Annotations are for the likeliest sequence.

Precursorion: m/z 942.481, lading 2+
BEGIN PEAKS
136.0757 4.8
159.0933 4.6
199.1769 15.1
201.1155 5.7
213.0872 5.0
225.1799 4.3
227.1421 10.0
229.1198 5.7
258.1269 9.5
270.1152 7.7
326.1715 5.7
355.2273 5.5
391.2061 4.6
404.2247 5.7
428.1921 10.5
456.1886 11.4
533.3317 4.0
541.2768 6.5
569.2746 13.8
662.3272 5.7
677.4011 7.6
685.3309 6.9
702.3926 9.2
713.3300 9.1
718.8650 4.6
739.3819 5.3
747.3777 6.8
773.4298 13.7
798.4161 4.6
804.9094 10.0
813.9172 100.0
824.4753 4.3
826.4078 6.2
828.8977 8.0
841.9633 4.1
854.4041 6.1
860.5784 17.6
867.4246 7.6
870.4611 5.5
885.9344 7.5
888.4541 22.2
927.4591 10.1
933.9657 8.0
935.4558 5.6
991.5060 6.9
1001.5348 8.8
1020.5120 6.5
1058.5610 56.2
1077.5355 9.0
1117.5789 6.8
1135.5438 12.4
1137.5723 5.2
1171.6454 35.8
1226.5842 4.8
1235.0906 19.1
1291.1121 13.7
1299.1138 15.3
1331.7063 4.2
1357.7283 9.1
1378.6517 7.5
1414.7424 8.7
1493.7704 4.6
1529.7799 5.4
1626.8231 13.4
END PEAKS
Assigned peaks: y3 at 404.2247, y6 at 702.3926, y7 at 773.4298, y8 at 888.4541, y9 at 1001.5348, y10 at 1058.5610, y11 at 1171.6454, y12 at 1357.7283, y13 at 1414.7424, y14 at 1529.7799, y15 at 1626.8231, y15^2 at 813.9172, y16^2 at 870.4611, b7 at 713.3300, b8 at 826.4078, y15-H2O^2 at 804.9094, a7 at 685.3309, a8 at 798.4161, prec-NH3^2 at 933.9657, int(PD) at 213.0872, int(LD) at 229.1198, int(IPD) at 326.1715, int(PDGW) at 456.1886, int(PDGWL) at 569.2746, immonium W at 159.0933
First choice: SGIPDGWLGLDAGQLTQR [confident, 99%]
Mods: none | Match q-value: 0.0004 | Measured neutral mass: 1882.947 Da

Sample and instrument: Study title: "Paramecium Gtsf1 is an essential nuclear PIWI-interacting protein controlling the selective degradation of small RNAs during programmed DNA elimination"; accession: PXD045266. Sample species: Paramecium triaurelia. The protease here was trypsin. Acquisition instrument: LTQ Orbitrap Elite.